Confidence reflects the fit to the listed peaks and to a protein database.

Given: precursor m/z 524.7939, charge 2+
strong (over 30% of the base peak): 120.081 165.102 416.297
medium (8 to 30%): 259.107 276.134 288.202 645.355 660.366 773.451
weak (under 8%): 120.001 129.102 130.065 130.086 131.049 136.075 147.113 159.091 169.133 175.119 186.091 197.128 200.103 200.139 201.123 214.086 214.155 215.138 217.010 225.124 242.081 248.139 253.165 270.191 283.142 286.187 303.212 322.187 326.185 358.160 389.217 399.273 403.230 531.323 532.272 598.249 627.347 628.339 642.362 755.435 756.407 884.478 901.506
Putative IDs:
#1 FQLEDLRK | 99%
Mods: none; Elemental formula: C47H77N13O14; Monoisotopic mass: 1047.5713 Da; Mass error: +1.9 ppm; Bonds covered: 7 of 7; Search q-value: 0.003; From protein: Unconventional myosin-Ib (Myo1b, P46735); Peptide ends: one end was not made by the enzyme
Fragment ions:
imm F	120.08
y(3)	416.30
y(6)	773.45
b(2)	276.13
b(2)-17	259.11
y(5)	660.37
y(4)	531.32
y(1)-18	129.10
y(1)	147.11
y(1)-17	130.09
y(2)	303.21
internal LED	358.16
y(5)-18	642.36
y(7)	901.51
a(2)	248.14
b(3)	389.22
y(2)-17	286.19
y(3)-17	399.27
y(6)-18	755.44
internal LR	270.19

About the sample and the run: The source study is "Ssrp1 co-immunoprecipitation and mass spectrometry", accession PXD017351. The sample material stems from Mus musculus. Sample details: strain: E14 embryonic stem cells; material: cells; treatment: control: 3HA tag only (empty pCAG-3HA); extract: anti-HA immunoprecipitation. Protease used: trypsin. The instrument was Q Exactive, and the fragmentation method was HCD.